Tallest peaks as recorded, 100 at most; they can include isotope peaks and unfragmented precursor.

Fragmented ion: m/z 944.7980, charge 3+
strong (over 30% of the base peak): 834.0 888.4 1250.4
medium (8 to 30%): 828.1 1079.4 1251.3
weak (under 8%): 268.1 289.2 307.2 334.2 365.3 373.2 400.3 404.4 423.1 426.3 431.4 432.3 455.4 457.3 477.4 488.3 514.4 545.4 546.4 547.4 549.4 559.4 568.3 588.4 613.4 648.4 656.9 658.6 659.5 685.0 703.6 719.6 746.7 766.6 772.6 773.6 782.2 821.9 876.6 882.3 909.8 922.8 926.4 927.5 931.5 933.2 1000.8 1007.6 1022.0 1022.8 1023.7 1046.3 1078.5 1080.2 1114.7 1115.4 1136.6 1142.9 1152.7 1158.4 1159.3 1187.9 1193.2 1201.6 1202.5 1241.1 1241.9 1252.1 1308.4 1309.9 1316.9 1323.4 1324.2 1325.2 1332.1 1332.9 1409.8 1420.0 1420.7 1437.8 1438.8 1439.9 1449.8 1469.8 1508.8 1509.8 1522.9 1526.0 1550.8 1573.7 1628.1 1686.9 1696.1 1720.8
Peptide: GIYPSSANYTTDLHSLGQYVQEGR(+10)R(+10)
Assignment confidence: good
Could also be: -
Modifications: a heavy SILAC label on R24 and a heavy SILAC label on R25 | Monoisotopic mass: 2831.3742 Da | Precursor error: -0.7 ppm | Intensity explained: 75% | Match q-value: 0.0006 | From protein: Glucose-6-phosphate isomerase (pgi, A6QFH3) | Species: Staphylococcus aureus | Order taken from the database: G1-I2, Y9-D12, L13-Q18, Y19-R25
What each peak is:
ion	m/z
y7+	927.5
y13++	782.2
y17++	1022.0
y18++	1079.4
y19++	1114.7
y20++	1158.4
y21++	1201.6
y22++	1250.4
y22+++	834.0
y23++	1332.1
y23+++	888.4
y22-H2O++	1241.1
y22-H2O+++ or y22-NH3+++	828.1

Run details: Sample from Staphylococcus aureus subsp. aureus str. Newman. Protein digestion was performed with trypsin. The fragment scans are low resolution (about ±0.5 m/z).